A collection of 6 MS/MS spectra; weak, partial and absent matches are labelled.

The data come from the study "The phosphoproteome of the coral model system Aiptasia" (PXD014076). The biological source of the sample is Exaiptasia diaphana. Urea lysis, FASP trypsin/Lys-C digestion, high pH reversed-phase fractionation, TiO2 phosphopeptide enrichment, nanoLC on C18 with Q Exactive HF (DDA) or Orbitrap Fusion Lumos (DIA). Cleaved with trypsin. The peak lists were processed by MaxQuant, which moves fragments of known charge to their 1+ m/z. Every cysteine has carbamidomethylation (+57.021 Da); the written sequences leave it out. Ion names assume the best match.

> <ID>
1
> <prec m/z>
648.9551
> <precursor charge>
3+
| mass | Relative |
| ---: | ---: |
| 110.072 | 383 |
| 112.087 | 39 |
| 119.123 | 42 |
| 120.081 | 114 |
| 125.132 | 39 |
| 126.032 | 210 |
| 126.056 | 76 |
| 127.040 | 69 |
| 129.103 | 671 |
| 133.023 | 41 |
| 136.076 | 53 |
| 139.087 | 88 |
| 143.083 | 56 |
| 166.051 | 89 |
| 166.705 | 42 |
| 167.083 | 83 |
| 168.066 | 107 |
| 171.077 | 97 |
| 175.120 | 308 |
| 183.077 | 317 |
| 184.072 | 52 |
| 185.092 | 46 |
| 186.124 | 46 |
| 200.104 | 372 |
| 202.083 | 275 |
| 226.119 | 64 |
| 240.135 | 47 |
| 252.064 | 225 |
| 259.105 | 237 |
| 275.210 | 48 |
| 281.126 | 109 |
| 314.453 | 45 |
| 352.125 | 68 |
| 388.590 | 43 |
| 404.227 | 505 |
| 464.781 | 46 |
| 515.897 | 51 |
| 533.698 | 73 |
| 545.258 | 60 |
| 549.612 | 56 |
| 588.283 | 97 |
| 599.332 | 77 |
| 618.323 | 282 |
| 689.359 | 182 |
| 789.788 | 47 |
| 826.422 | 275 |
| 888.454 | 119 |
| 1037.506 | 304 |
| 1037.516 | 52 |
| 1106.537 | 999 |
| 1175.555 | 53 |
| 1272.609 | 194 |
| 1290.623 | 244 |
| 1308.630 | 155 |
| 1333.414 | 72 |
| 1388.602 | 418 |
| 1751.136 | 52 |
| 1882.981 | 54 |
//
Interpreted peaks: 175.120 is y1, 404.227 is y4, 618.323 is y6, 689.359 is y7, 826.422 is y8, 1037.516 is y10, 1388.602 is y13, 200.104 is b2, 1106.537 is y11-H3PO4, 1290.623 is y13-H3PO4, 183.077 is b2-NH3, 167.083 is int. PS-H2O, 184.072 is int. NS-H2O, 185.092 is int. PS, 202.083 is int. NS, 259.105 is int. NSG, 110.072 is immonium H, 112.087 is immonium R-NH3
Call: AQNSGVPSS(+79.97)PNHAVDTGAR
Conf.: favoured, 75%
Also possible: AQNS(+79.97)GVPSSPNHAVDTGAR, outside chance, 15%; AQNSGVPS(+79.97)SPNHAVDTGAR, outside chance, 10%

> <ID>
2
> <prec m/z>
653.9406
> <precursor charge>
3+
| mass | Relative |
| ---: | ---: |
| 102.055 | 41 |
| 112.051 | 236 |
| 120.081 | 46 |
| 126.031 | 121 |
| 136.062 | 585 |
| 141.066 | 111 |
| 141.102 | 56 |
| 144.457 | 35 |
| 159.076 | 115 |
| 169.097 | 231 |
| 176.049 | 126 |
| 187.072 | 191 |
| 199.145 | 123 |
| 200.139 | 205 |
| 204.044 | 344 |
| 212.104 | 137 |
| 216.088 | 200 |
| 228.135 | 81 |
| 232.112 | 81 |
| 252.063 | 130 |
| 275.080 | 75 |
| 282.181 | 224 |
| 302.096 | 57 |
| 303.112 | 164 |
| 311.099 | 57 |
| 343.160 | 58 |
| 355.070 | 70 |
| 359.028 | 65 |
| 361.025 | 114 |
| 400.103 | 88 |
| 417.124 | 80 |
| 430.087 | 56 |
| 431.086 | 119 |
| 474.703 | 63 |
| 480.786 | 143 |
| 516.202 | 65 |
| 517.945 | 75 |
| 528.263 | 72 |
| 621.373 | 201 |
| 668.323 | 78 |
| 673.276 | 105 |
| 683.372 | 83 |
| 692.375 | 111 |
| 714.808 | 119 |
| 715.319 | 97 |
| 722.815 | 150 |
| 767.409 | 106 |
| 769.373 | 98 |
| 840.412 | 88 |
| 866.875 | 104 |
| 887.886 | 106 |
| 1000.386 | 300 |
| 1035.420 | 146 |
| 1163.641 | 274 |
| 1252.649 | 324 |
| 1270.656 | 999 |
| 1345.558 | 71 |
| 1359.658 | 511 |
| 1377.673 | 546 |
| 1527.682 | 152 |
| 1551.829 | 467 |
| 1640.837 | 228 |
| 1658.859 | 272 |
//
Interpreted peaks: 1345.558 is y12, 673.276 is y12²⁺, 722.815 is y13²⁺, 187.072 is b2, 302.096 is b3, 417.124 is b4, 516.202 is b5, 474.703 is y9-H3PO4²⁺, 1035.420 is y10-H3PO4, 159.076 is a2
Call: ADDDVVVISS(+79.97)DDDSDKGK
Conf.: uncertain, 45%
Also possible: ADDDVVVISSDDDS(+79.97)DKGK, outside chance, 30%; ADDDVVVIS(+79.97)SDDDSDKGK, outside chance, 10%

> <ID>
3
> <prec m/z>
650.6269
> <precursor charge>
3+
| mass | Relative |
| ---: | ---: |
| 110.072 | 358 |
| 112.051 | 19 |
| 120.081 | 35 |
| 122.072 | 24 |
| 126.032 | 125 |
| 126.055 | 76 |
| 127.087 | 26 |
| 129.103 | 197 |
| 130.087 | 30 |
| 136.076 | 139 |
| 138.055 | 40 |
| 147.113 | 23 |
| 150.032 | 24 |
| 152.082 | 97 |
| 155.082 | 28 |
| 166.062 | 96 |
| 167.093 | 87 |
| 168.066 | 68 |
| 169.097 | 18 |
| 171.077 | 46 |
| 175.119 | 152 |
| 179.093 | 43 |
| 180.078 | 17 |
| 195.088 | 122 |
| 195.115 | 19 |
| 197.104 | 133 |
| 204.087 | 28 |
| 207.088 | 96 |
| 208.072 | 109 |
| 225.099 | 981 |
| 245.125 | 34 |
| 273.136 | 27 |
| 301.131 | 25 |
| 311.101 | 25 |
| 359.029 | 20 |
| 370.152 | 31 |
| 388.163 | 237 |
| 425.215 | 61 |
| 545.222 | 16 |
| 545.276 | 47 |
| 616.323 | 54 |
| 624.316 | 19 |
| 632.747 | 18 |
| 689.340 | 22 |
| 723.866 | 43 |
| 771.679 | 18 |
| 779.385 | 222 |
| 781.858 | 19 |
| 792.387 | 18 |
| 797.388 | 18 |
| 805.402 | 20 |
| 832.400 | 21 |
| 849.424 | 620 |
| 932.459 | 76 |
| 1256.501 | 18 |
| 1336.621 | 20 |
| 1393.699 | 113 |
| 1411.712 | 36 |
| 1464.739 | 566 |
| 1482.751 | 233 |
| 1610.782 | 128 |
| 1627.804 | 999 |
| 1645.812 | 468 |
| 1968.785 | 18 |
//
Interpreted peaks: 175.119 is y1, 425.215 is y3, 624.316 is y5, 849.424 is y7, 781.858 is y13²⁺, 225.099 is b2, 388.163 is b3, 245.125 is y2-NH3, 832.400 is y7-NH3, 932.459 is y8-H3PO4, 1393.699 is y12-H3PO4, 1464.739 is y13-H3PO4, 1627.804 is y14-H3PO4, 207.088 is b2-H2O, 370.152 is b3-H2O, 197.104 is a2, 273.136 is int. HY-CO, 301.131 is int. HY, 110.072 is immonium H, 120.081 is immonium F, 136.076 is immonium Y
Call: SHYAGTFRT(+79.97)PQAQYSR
Conf.: probable, 90%
Also possible: SHYAGT(+79.97)FRTPQAQYSR, outside chance, 5%
Molecular formula: C82H121N26O28P
Backbone bonds with an ion: 6 of 15
Order taken from the database: S1-H2, A4-T9, P10-Q11, A12-Q13, Y14-S15

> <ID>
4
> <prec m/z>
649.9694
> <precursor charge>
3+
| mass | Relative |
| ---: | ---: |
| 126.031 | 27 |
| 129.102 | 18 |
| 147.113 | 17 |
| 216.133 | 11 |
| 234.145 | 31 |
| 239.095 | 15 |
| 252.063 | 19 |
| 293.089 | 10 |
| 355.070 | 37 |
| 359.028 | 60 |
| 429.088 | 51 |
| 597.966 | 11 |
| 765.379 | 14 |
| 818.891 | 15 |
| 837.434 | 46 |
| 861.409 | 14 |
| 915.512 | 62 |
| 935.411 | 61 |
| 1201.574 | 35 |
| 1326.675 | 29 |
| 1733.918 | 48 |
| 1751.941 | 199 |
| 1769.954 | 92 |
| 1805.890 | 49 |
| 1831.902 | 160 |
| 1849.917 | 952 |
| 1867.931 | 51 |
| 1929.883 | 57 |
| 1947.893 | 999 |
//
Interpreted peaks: 147.113 is y1, 234.145 is y2, 915.512 is y8, 129.102 is y1-H2O, 216.133 is y2-H2O, 935.411 is b8-H3PO4, 1947.893 is precursor
Call: S(+79.97)RTSRPST(+79.97)PKIDEVSK
Conf.: outside chance, 15%
Also possible: SRTS(+79.97)RPST(+79.97)PKIDEVSK, outside chance, 10%; S(+79.97)RTS(+79.97)RPSTPKIDEVSK, outside chance, 5%; S(+79.97)RTSRPS(+79.97)TPKIDEVSK, outside chance, 5%

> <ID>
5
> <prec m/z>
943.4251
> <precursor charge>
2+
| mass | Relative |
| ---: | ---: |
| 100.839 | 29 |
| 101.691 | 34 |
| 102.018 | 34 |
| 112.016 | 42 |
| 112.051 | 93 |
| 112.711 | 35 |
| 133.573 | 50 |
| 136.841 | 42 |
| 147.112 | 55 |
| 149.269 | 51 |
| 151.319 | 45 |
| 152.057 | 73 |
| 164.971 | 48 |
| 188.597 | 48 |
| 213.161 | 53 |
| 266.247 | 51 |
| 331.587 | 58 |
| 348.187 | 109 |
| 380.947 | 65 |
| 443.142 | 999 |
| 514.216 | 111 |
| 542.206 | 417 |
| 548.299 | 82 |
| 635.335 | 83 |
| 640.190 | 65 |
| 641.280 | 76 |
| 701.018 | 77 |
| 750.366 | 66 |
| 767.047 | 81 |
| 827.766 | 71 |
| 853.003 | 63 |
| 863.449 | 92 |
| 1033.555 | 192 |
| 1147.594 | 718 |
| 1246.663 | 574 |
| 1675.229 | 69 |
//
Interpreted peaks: 147.112 is y1, 348.187 is y3, 548.299 is y5, 635.335 is y6, 750.366 is y7, 863.449 is y8, 1033.555 is y10, 1147.594 is y11, 1246.663 is y12, 640.190 is b5, 443.142 is b4-H3PO4, 542.206 is b5-H3PO4, 641.280 is b6-H3PO4
Call: (+42.01)-S(+79.97)ESDVVNGLIDSSLSNK
Conf.: uncertain, 60%
Also possible: (+42.01)-SES(+79.97)DVVNGLIDSSLSNK, uncertain, 40%

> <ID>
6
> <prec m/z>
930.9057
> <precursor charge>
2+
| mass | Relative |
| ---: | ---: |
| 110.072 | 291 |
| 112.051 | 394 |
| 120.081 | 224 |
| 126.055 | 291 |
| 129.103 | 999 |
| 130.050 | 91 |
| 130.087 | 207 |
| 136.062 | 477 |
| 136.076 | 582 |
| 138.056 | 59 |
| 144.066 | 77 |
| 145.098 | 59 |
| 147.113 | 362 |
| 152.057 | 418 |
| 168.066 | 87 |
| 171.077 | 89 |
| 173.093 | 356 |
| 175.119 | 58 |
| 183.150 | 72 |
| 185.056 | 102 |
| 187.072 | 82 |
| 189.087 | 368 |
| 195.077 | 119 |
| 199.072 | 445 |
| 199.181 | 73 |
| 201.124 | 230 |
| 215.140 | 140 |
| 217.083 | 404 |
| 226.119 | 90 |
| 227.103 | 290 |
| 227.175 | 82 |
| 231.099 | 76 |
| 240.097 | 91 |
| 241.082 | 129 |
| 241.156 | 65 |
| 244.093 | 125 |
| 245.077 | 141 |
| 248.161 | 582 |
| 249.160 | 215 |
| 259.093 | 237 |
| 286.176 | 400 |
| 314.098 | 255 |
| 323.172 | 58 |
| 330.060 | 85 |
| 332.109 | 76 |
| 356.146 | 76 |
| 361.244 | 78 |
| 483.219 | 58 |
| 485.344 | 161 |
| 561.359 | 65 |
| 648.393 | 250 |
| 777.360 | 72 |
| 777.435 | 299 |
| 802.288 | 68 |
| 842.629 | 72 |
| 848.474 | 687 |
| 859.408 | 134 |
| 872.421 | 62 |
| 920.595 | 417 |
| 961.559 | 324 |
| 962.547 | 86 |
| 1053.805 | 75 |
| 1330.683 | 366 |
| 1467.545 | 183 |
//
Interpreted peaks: 147.113 is y1, 248.161 is y2, 361.244 is y3, 561.359 is y5, 648.393 is y6, 777.435 is y7, 848.474 is y8, 961.559 is y9, 217.083 is b2, 332.109 is b3, 129.103 is y1-H2O, 130.087 is y1-NH3, 1330.683 is y13-H3PO4, 199.072 is b2-H2O, 314.098 is b3-H2O, 802.288 is b8-H3PO4, 189.087 is a2, 249.160 is y2 iso1, 962.547 is y9 iso1
Call: DTDTGS(+79.97)DQLAESSLITK
Conf.: probable, 95%
Molecular formula: C72H122N19O36P
Backbone bonds with an ion: 10 of 16
Order taken from the database: D1-T2, T4-Q8, S13-L14